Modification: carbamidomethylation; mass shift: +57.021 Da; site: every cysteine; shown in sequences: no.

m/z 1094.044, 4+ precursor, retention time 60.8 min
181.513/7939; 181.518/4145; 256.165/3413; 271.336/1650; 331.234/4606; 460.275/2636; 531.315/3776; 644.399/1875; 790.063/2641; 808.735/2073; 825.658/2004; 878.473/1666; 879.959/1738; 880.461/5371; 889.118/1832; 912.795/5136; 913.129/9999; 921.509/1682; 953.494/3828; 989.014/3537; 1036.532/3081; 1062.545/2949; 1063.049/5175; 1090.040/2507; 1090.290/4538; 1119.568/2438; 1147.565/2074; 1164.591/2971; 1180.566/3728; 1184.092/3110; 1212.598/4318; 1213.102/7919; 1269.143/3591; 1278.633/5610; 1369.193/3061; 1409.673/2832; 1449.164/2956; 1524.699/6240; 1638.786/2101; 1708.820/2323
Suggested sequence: GVVLGEGKPENQNHSIVFAFNEGLQAIDMNQDNYLAEALK
Assignment confidence: 0.99
Modifications: none
Formula: C192H298N52O63S
Calculated mass: 4372.1434 Da
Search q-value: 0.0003
From protein: 1,3-beta-glucan synthase (CHLRE_03g198200v5, A0A2K3DYT3)
Protein positions: 2640-2679
Precursor neutral mass: 4372.147 Da
Residues the ladder does not order: G1-V3, L4-V17, N33-Y34, A38-K40
Annotated peaks: 913.129 is b(26)^3 M+1, 1213.102 is b(23)^2 M+1, 1524.699 is y(13), 1278.633 is y(11), 1063.049 is b(20)^2 M+1, 912.795 is b(26)^3, 331.234 is y(3), 1212.598 is b(23)^2, 953.494 is b(18)^2, 531.315 is y(5), 1269.143 is b(24)^2, 989.014 is b(19)^2, 256.165 is b(3), 1184.092 is b(22)^2, 1036.532 is y(9), 1164.591 is y(10), 1062.545 is b(20)^2, 1409.673 is y(12), 460.275 is y(4), 1119.568 is b(21)^2, 1708.820 is y(15), 1638.786 is y(29)-17^2, 1147.565 is y(10)-17, 808.735 is b(23)^3, 644.399 is y(6), 889.118 is b(25)^3, 879.959 is b(17)^2, 921.509 is y(8)

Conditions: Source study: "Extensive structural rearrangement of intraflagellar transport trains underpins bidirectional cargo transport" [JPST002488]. The sample material stems from Chlamydomonas reinhardtii. Recorded for this sample: strain: CC-4422 (dhc1b-3, mt+); genotype: dhc1b-3 temperature-sensitive dynein-2 heavy chain mutant; material: cilia; treatment: 34 °C for 10 hours, in situ DSSO cross-linking; medium: Tris-acetate-phosphate (TAP); extract: DSSO cross-linked peptides, size exclusion chromatography fraction; fraction: SEC B2. The proteins had been digested by trypsin. What were the spectra measured on? Orbitrap Eclipse.